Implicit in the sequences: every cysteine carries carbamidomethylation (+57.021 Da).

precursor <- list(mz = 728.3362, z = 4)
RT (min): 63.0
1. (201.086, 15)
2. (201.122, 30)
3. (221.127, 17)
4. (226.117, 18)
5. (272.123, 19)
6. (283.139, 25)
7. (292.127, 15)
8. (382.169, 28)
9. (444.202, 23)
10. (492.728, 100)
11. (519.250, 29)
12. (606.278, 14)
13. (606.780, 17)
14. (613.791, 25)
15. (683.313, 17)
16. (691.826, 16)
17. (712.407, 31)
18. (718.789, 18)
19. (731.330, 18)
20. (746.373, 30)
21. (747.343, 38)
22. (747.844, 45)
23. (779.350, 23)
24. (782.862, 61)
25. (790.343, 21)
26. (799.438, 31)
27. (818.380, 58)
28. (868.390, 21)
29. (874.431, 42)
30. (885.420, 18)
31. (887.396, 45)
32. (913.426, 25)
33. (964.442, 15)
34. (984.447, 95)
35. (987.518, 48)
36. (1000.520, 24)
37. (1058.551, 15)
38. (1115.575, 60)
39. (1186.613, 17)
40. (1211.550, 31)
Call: GGGEIPHHQPSNPGQAAYQPPAASQNYH [probable]
Modified residues: none
Elemental formula: C126H180N40O41
Mass error: -2.5 ppm
Bond coverage: 9 of 27
Protein match: LIM and SH3 domain protein 1 (LASP1, A0A671W8L0)
Protein positions: 131-158
Protein's organism: Sparus aurata
Precursor neutral mass: 2909.316 Da
Termini: one end was not made by the enzyme
Residues the ladder does not order: G1-Q9, P10-N12, P13-G14, Y18-Q19, A22-H28
What each peak is: 226.117 is internal-QP, 283.139 is internal-PGQ, 292.127 is internal-YQ, 444.202 is y8++, 492.728 is y9++, 606.278 is b12++, 606.780 is b12++ 13C, 683.313 is b14++, 747.343 is b15++, 747.844 is b15++ 13C, 782.862 is b16++, 790.343 is y7, 818.380 is b17++, 887.396 is y8, 913.426 is b9, 984.447 is y9, 1211.550 is b12

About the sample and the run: The sample analysed here came from Sparus aurata. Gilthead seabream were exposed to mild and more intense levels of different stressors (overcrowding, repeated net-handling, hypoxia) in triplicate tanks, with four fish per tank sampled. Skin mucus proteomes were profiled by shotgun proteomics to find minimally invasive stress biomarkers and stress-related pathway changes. Proteins were proteolysed with trypsin. Mass spectrometer used: Q Exactive.